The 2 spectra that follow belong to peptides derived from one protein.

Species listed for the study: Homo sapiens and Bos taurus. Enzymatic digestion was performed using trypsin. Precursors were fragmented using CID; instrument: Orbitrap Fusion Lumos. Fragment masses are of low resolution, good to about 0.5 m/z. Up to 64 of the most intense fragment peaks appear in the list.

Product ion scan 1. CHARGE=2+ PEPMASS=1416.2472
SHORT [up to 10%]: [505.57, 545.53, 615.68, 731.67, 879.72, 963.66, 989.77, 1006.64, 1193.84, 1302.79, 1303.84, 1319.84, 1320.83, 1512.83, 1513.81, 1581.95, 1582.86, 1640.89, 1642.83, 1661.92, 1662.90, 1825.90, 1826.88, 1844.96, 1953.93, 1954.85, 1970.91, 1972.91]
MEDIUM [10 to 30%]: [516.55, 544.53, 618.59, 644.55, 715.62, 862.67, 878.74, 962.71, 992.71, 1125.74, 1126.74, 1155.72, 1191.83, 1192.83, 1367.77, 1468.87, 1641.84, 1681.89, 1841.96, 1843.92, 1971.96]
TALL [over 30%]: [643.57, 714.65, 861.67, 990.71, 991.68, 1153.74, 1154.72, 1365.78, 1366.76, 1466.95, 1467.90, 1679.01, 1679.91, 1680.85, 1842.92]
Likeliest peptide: [TMT6plex]-GAWVAFEYPDFQGQQFILEK[TMT6plex]
How sure: secure, 99%
Marked peaks: 505.57 y2, 516.55 a3, 544.53 b3, 545.53 b3 isotope, 615.68 a4, 618.59 y3, 643.57 b4, 644.55 b4 isotope, 714.65 b5, 715.62 b5 isotope, 731.67 y4, 861.67 b6, 862.67 b6 isotope, 878.74 y5, 879.72 y5 isotope, 962.71 a7, 989.77 y6-NH3, 990.71 b7, 991.68 b7 isotope, 1006.64 y6, 1125.74 a8, 1153.74 b8, 1154.72 b8 isotope, 1191.83 y8, 1192.83 y8 isotope, 1302.79 y9-NH3, 1303.84 y9-NH3 isotope, 1319.84 y9, 1320.83 y9 isotope, 1365.78 b10, 1366.76 b10 isotope, 1466.95 y10, 1467.90 y10 isotope, 1512.83 b11, 1513.81 b11 isotope, 1581.95 y11, 1582.86 y11 isotope, 1640.89 b12, 1661.92 y12-NH3, 1662.90 y12-NH3 isotope, 1679.01 y12, 1679.91 b13-H2O, 1680.85 b13-H2O isotope, 1825.90 b14, 1826.88 b14 isotope, 1841.96 y13

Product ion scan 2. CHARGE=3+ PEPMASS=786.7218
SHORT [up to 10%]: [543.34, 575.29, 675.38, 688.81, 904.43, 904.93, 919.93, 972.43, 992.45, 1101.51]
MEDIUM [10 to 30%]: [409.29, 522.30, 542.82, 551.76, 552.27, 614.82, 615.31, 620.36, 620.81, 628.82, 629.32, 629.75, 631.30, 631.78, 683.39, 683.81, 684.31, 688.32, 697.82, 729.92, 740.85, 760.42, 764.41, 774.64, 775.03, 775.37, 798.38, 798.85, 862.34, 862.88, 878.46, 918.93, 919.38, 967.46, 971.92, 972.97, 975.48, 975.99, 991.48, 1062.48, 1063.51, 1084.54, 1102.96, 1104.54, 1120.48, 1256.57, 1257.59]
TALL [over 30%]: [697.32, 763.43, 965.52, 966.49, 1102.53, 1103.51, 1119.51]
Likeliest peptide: [TMT6plex]-WSAWSGSAGHHSDQLLSFR
How sure: secure, 99%
Marked peaks: 409.29 y3, 522.30 y4, 628.82 b10++, 688.32 b11-H2O++, 697.32 b11++, 740.85 b12++, 760.42 b4, 763.43 y6, 764.41 y6 isotope, 798.38 b13++, 862.34 b14++, 878.46 y7, 904.43 b6, 918.93 b15++, 965.52 y8, 966.49 y8 isotope, 971.92 y18++, 975.48 b16++, 991.48 b7, 1062.48 b8, 1063.51 b8 isotope, 1101.51 b9-H2O, 1102.53 y9, 1119.51 b9, 1120.48 b9 isotope, 1256.57 b10, 1257.59 b10 isotope

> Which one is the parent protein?
Beta-crystallin A2 (CRYBA2, P26444, Bos taurus).

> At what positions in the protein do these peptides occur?
GAWVAFEYPDFQGQQFILEK (53-72), WSAWSGSAGHHSDQLLSFR (78-96).

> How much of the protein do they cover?
39 of the 197 residues, or 20%.